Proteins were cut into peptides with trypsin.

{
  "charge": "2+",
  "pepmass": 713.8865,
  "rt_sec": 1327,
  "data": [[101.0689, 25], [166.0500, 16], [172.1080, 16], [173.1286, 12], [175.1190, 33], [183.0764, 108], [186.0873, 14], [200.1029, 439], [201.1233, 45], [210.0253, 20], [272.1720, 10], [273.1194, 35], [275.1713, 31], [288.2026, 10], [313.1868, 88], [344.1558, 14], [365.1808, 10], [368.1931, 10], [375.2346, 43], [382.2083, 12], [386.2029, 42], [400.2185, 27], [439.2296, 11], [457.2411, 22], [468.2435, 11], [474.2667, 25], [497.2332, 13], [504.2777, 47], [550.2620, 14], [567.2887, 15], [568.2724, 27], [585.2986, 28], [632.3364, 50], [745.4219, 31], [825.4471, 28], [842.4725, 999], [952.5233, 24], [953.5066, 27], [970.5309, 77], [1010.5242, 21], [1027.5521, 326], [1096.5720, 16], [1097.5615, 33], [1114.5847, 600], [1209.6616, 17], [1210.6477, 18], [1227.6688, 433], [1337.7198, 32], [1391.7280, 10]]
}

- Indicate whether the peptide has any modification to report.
  Nope.

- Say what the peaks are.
  175.1190,y1 +R
288.2026,y2 +I
375.2346,y3 +S
504.2777,y4 +E
632.3364,y5 +Q
745.4219,y6 +L
842.4725,y7 +P
970.5309,y8 +Q
1027.5521,y9 +G
1114.5847,y10 +S
1227.6688,y11 +L
200.1029,b2 +AQ
313.1868,b3 +L
400.2185,b4 +S
457.2411,b5 +G
585.2986,b6 +Q
825.4471,y7-NH3
952.5233,y8-H2O
953.5066,y8-NH3
1010.5242,y9-NH3
1096.5720,y10-H2O
1097.5615,y10-NH3
1209.6616,y11-H2O
1210.6477,y11-NH3
1337.7198,y12-H2O
183.0764,b2-NH3
382.2083,b4-H2O
439.2296,b5-H2O
567.2887,b6-H2O
568.2724,b6-NH3
172.1080,a2
173.1286,internal-LS-CO
186.0873,internal-GQ
201.1233,internal-LS
273.1194,internal-SGQ
386.2029,internal-QLSG
468.2435,internal-PLQE

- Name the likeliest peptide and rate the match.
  {"AQLSGQPLQESIR": "high"}

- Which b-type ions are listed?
  b2, b3, b4, b5 and b6.

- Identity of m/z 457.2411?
  At m/z 457.2411 the ion is b5, which denotes the first 5 residues (AQLSG), charge 1+.

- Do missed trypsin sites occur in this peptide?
  No missed sites.

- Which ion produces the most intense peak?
  Ion y7 is the peak at m/z 842.4725: the last 7 residues (PLQESIR), charge 1+.